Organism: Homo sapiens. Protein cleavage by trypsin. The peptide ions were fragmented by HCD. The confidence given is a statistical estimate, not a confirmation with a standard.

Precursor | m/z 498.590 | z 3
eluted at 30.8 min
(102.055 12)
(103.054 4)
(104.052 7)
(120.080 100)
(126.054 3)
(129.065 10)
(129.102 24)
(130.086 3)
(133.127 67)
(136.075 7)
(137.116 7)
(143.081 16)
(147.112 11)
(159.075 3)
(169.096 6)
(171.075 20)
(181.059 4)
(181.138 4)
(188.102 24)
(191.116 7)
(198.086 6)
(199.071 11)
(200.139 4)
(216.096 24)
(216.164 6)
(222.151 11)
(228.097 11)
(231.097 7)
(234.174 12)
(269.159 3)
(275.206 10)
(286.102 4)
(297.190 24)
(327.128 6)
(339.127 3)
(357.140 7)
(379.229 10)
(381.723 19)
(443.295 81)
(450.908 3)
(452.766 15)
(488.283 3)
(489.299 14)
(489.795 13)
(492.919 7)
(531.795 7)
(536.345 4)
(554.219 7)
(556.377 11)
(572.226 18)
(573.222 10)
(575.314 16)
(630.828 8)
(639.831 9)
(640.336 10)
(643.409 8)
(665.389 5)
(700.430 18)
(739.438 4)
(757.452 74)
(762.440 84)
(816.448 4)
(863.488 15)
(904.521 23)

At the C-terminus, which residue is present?
K = lysine.

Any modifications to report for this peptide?
Modifications to report: none.

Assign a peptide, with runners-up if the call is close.
NTESSAFGGSLPAKK
How sure: 0.99
Also possible: n/a

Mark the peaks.
102.055 is imm E | 120.080 is imm F | 129.102 is y1-H2O | 130.086 is y1-NH3 | 147.112 is y1 | 159.075 is int SA | 169.096 is int PA | 188.102 is a2 | 198.086 is b2-H2O | 199.071 is b2-NH3 | 200.139 is int AK | 216.096 is b2 | 222.151 is y4++ | 231.097 is int TE | 275.206 is y2 | 297.190 is int PAK | 327.128 is b3-H2O | 379.229 is y8++ | 443.295 is y4 | 452.766 is y9++ | 488.283 is y10++ | 531.795 is y11++ | 556.377 is y5 | 572.226 is b6-H2O | 575.314 is y12++ | 630.828 is y13-H2O++ | 639.831 is y13++ | 640.336 is y13++ isotope | 643.409 is y6 | 700.430 is y7 | 739.438 is y8-H2O | 757.452 is y8 | 904.521 is y9